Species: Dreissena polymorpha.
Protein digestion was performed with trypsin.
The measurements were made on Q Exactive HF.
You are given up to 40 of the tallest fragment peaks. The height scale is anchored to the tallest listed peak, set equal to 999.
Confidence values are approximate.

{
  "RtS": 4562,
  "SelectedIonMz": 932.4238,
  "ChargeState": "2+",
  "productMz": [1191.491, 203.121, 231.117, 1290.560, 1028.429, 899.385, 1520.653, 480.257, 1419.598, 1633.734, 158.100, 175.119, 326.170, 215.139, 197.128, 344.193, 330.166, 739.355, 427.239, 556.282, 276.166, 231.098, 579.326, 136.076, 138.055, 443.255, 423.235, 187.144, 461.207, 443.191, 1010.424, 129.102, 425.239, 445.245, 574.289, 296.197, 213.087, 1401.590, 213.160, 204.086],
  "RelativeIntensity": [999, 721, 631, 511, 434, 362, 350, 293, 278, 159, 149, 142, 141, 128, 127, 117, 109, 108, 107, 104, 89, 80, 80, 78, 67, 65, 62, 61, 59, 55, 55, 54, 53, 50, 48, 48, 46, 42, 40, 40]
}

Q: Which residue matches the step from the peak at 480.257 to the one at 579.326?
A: Peak-to-peak difference 99.069; matches valine (V), residue mass 99.068.

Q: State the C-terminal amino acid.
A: That is arginine (R).

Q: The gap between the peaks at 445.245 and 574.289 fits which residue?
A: The distance between the peaks is 129.044, which fits the residue mass of glutamate (E), 129.043.

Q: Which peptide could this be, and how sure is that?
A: MVLTEVYEC(+57.02)C(+57.02)VGFTR
P(correct): 99%
Also possible: none in contention

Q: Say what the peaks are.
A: 136.076 -> imm(Y), 175.119 -> y1, 187.144 -> internal-LT-CO, 197.128 -> internal-LT-H2O, 203.121 -> a2, 213.087 -> internal-TE-H2O, 213.160 -> internal-VL, 215.139 -> internal-LT, 231.098 -> internal-TE, 231.117 -> b2, 276.166 -> y2, 330.166 -> internal-TEV, 423.235 -> y3, 427.239 -> b4-H2O, 445.245 -> b4, 480.257 -> y4, 556.282 -> b5-H2O, 574.289 -> b5, 579.326 -> y5, 739.355 -> y6, 899.385 -> y7, 1010.424 -> y8-H2O, 1028.429 -> y8, 1191.491 -> y9, 1290.560 -> y10, 1401.590 -> y11-H2O, 1419.598 -> y11, 1520.653 -> y12, 1633.734 -> y13

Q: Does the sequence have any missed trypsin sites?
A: Count: 0.